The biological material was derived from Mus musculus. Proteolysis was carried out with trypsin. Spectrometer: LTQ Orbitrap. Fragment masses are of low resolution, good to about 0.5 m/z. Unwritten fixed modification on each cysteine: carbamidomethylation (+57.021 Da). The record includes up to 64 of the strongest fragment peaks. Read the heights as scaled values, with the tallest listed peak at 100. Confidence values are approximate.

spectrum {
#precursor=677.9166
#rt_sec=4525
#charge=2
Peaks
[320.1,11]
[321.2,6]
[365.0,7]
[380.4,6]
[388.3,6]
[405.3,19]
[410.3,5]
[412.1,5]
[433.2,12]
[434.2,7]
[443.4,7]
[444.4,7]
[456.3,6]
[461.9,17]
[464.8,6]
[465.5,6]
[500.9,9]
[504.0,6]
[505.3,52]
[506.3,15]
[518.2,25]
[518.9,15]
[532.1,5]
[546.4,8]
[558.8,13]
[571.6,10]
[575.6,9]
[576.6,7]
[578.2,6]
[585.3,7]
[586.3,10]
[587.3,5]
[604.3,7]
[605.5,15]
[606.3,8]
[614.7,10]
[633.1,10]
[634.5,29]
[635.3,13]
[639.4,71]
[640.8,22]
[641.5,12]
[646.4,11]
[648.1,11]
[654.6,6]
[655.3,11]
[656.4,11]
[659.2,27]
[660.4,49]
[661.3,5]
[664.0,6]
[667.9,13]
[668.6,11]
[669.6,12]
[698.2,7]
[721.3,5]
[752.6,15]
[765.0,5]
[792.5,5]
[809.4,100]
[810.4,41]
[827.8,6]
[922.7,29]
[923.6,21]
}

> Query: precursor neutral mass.
1353.819 Da. Working: subtract the proton mass 1.00728 from the m/z, then multiply by 2.

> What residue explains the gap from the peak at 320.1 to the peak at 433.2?
That is a gap of 113.1, so it matches leucine or isoleucine (L/I) (residue mass 113.1).

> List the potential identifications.
  GFDILGIK[Label:13C(6)]PVQR[Label:13C(6)], confident, 99%

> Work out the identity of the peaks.
505.3 y4 | 639.4 y5 | 752.6 y6 | 809.4 y7 | 922.7 y8 | 461.9 y8 2+ | 320.1 b3 | 433.2 b4 | 792.5 y7-NH3 | 585.3 b6-H2O | 405.3 y7 2+ or a4 | 506.3 y4 13C | 810.4 y7 13C | 923.6 y8 13C

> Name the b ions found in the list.
b3 and b4.

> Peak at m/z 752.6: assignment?
The identity of the m/z 752.6 peak is y6: the last 6 residues (IKPVQR), charge 1+.

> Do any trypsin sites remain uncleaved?
Missed sites: 0.

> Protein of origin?
Arginine--tRNA ligase, cytoplasmic (Rars1, Q9D0I9), residues 648 to 659.